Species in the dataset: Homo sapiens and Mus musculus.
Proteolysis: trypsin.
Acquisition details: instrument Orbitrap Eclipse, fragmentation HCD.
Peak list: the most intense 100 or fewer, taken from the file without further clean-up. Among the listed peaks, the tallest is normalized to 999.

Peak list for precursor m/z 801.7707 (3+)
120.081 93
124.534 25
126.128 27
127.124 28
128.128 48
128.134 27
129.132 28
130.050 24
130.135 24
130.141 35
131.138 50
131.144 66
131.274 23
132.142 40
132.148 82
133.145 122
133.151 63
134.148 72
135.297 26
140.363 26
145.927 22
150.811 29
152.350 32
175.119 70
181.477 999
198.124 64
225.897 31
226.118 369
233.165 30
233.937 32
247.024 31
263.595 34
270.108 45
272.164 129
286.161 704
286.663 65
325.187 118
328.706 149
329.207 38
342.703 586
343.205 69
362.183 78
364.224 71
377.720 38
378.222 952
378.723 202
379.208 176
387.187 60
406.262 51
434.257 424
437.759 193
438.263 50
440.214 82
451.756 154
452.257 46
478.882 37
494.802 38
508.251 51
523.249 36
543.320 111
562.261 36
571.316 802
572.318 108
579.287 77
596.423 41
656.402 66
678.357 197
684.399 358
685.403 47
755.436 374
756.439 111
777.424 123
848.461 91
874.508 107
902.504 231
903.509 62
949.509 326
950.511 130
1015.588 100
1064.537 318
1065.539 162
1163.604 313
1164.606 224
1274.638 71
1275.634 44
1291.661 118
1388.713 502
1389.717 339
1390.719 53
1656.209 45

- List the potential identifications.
  (+304.21)-EHLAFLPQVDTAVVAEFGR (confident)

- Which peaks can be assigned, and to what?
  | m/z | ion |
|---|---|
| 120.081 | F immonium |
| 126.128 | tag reporter |
| 127.124 | tag reporter |
| 128.128 | tag reporter |
| 128.134 | tag reporter |
| 129.132 | tag reporter |
| 130.135 | tag reporter |
| 130.141 | tag reporter |
| 131.138 | tag reporter |
| 131.144 | tag reporter |
| 132.142 | tag reporter |
| 132.148 | tag reporter |
| 133.145 | tag reporter |
| 133.151 | tag reporter |
| 134.148 | tag reporter |
| 175.119 | y1+ |
| 198.124 | int(PQ-CO) |
| 226.118 | int(PQ) |
| 286.161 | b2++ |
| 286.663 | b2++ isotope |
| 325.187 | int(PQV) |
| 342.703 | b3++ |
| 343.205 | b3++ isotope |
| 362.183 | y3-NH3+ |
| 378.222 | b4++ |
| 378.723 | b4++ isotope |
| 379.208 | y3+ |
| 387.187 | int(VDTA) |
| 406.262 | a1+ |
| 434.257 | b1+ |
| 440.214 | int(PQVD) |
| 451.756 | b5++ |
| 452.257 | b5++ isotope |
| 508.251 | y4+ |
| 543.320 | a2+ |
| 562.261 | y5-NH3+ |
| 571.316 | b2+ |
| 572.318 | b2+ isotope |
| 579.287 | y5+ |
| 656.402 | a3+ |
| 678.357 | y6+ |
| 684.399 | b3+ |
| 685.403 | b3+ isotope |
| 755.436 | b4+ |
| 756.439 | b4+ isotope |
| 777.424 | y7+ |
| 848.461 | y8+ |
| 874.508 | a5+ |
| 902.504 | b5+ |
| 903.509 | b5+ isotope |
| 949.509 | y9+ |
| 950.511 | y9+ isotope |
| 1015.588 | b6+ |
| 1064.537 | y10+ |
| 1065.539 | y10+ isotope |
| 1163.604 | y11+ |
| 1164.606 | y11+ isotope |
| 1274.638 | y12-NH3+ |
| 1275.634 | y12-NH3+ isotope |
| 1291.661 | y12+ |
| 1388.713 | y13+ |
| 1389.717 | y13+ isotope |
| 1390.719 | y13+ 2nd isotope |

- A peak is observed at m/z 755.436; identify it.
  Peak m/z 755.436 -> b4+: the first 4 residues (EHLA), charge 1+.

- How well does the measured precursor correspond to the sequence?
  Against the calculated m/z of 801.7712, the error is -0.7 ppm.

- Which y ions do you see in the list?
  y1, y3, y4, y5, y6, y7, y8, y9, y10, y11, y12 and y13.